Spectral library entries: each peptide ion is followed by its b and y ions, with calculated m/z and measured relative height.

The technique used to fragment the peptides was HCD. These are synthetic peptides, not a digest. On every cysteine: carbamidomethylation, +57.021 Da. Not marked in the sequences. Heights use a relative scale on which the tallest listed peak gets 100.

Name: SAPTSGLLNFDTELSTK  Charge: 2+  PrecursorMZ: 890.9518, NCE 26
• 159.076 = 1 <b2>
• 248.160 = 2 <y2>
• 256.129 = 1 <b3>
• 335.193 = 5 <y3>
• 357.177 = 2 <b4>
• 444.209 = 1 <b5>
• 448.277 = 3 <y4>
• 501.230 = 1 <b6>
• 577.319 = 1 <y5>
• 614.314 = 4 <b7>
• 678.367 = 3 <y6>
• 727.398 = 3 <b8>
• 793.394 = 5 <y7>
• 811.917 = 100 <y15^2+>
• 847.436 = 2 <y16^2+>
• 940.462 = 7 <y8>
• 1054.505 = 16 <y9>
• 1167.589 = 14 <y10>
• 1280.673 = 3 <y11>
• 1337.695 = 7 <y12>
• 1424.727 = 5 <y13>
• 1525.774 = 2 <y14>

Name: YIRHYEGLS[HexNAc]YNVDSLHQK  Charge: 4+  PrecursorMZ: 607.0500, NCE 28
• 147.113 = 17 <y1>
• 275.171 = 18 <y2>
• 277.155 = 5 <b2>
• 306.677 = 11 <y5^2+>
• 367.193 = 3 <b5^2+>
• 412.230 = 30 <y3>
• 413.725 = 5 <y7^2+>
• 431.714 = 33 <b6^2+>
• 433.256 = 4 <b3>
• 460.225 = 52 <b7^2+>
• 470.746 = 19 <y8^2+>
• 516.767 = 68 <b8^2+>
• 552.278 = 29 <y9^2+>
• 570.315 = 17 <b4>
• 612.346 = 29 <y5>
• 727.373 = 100 <y6>
• 733.378 = 10 <b5>
• 826.442 = 36 <y7>
• 849.910 = 6 <b12^2+>
• 862.421 = 17 <b6>
• 919.442 = 19 <b7>
• 940.485 = 56 <y8>
• 1032.526 = 31 <b8>
• 1103.548 = 26 <y9>

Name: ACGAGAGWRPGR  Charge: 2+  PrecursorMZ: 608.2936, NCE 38
• 175.119 = 51 <y1>
• 232.075 = 37 <b2>
• 232.140 = 7 <y2>
• 289.096 = 84 <b3>
• 329.193 = 100 <y3>
• 360.134 = 7 <b4>
• 400.220 = 7 <y7^2+>
• 417.155 = 8 <b5>
• 428.730 = 9 <y8^2+>
• 464.249 = 13 <y9^2+>
• 485.294 = 4 <y4>
• 492.760 = 32 <y10^2+>
• 572.775 = 63 <y11^2+>
• 728.395 = 15 <y6>
• 856.454 = 21 <y8>
• 887.394 = 26 <b9>
• 927.491 = 7 <y9>
• 984.512 = 16 <y10>
• 1041.468 = 8 <b11>

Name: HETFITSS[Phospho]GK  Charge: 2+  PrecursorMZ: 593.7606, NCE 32
• 147.113 = 40 <y1>
• 204.134 = 13 <y2>
• 267.109 = 100 <b2>
• 365.182 = 7 <b6^2+>
• 368.156 = 16 <b3>
• 371.133 = 2 <y3>
• 515.225 = 20 <b4>
• 559.212 = 5 <y5>
• 628.309 = 31 <b5>
• 729.357 = 21 <b6>
• 1049.455 = 2 <y9>

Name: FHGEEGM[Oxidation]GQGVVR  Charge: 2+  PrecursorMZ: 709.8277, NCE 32
• 175.119 = 10 <y1>
• 274.187 = 4 <y2>
• 285.135 = 100 <b2>
• 342.156 = 12 <b3>
• 430.277 = 5 <y4>
• 471.199 = 8 <b4>
• 558.336 = 2 <y5>
• 600.241 = 5 <b5>
• 615.357 = 8 <y6>
• 636.294 = 42 <y12^2+>
• 657.263 = 2 <b6>
• 762.393 = 2 <y7>
• 804.298 = 1 <b7>
• 819.414 = 9 <y8>
• 948.457 = 7 <y9>
• 989.378 = 1 <b9>
• 1077.499 = 5 <y10>
• 1134.521 = 45 <y11>
• 1145.468 = 1 <b11>

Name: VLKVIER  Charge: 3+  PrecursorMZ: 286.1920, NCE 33
• 175.119 = 57 <y1>
• 213.160 = 5 <b2>
• 304.162 = 18 <y2>
• 322.708 = 4 <y5^2+>
• 341.255 = 5 <b3>
• 417.246 = 43 <y3>
• 516.314 = 100 <y4>
• 644.409 = 20 <y5>

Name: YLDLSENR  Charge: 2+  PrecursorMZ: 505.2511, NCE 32
• 175.119 = 4 <y1>
• 277.155 = 10 <b2>
• 289.162 = 8 <y2>
• 392.182 = 11 <b3>
• 418.204 = 5 <y3>
• 505.237 = 25 <y4>
• 618.321 = 29 <y5>
• 733.348 = 100 <y6>
• 846.432 = 17 <y7>

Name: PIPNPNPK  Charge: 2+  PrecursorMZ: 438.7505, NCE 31
• 147.113 = 1 <y1>
• 211.144 = 20 <b2>
• 244.166 = 12 <y2>
• 333.682 = 24 <y6^2+>
• 358.208 = 1 <y3>
• 390.224 = 2 <y7^2+>
• 455.261 = 41 <y4>
• 569.304 = 8 <y5>
• 666.357 = 100 <y6>
• 779.441 = 3 <y7>

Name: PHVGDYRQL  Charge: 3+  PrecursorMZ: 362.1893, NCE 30
• 132.102 = 9 <y1>
• 196.108 = 2 <b4^2+>
• 235.119 = 100 <b2>
• 253.622 = 5 <b5^2+>
• 334.187 = 9 <b3>
• 391.209 = 7 <b4>
• 413.204 = 14 <b7^2+>
• 416.262 = 15 <y3>
• 477.233 = 5 <b8^2+>
• 506.236 = 19 <b5>
• 579.325 = 10 <y4>
• 694.352 = 2 <y5>